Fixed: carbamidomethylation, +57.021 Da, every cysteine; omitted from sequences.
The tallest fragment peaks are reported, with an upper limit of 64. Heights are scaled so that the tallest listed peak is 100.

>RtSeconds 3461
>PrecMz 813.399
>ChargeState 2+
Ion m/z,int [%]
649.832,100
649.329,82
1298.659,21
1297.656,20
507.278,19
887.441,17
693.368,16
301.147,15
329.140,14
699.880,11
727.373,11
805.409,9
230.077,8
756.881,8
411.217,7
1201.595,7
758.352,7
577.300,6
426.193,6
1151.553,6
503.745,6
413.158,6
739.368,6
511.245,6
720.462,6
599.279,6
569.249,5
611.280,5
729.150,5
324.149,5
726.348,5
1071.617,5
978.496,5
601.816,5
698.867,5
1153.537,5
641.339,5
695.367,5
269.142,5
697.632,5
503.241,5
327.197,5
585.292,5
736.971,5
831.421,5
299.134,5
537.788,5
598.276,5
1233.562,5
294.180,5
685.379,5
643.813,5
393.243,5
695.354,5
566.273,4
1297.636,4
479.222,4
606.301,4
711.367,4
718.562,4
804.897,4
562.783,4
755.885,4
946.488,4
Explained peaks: y11^2 13C = 649.832 | y11^2 = 649.329 | y11 13C = 1298.659 | y11 = 1297.656 | y4 = 507.278 | y7 = 887.441 | y5 = 693.368 | a4 = 301.147 | b4 = 329.140 | y13^2 = 727.373 | b3 = 230.077 | internal-PEAI = 411.217 | b5 = 426.193 | b8 = 739.368 | y12^2 = 698.867 | b12 = 1233.562 | y2 = 294.180 | y3 = 393.243 | precursor-NH3^2 = 804.897 | y14^2 = 755.885
Sequence: DGGVPEAIGHWNVFK
Chance of being right: 0.99
Could also be: n/a
Modifications: none; Chemical formula: C75H108N20O21; Calculated monoisotopic mass: 1624.7998 Da; Share of listed intensity explained: 61%; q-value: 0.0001; Measured neutral mass: 1624.783 Da; Residues whose order the peaks leave open: E6-I8, G9-H10, F14-K15

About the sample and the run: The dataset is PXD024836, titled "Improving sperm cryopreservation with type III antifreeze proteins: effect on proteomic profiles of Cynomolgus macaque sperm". Conditions of this sample: organism: Macaca fascicularis; material: sperm. Digestion was done with trypsin. Instrument: timsTOF Pro.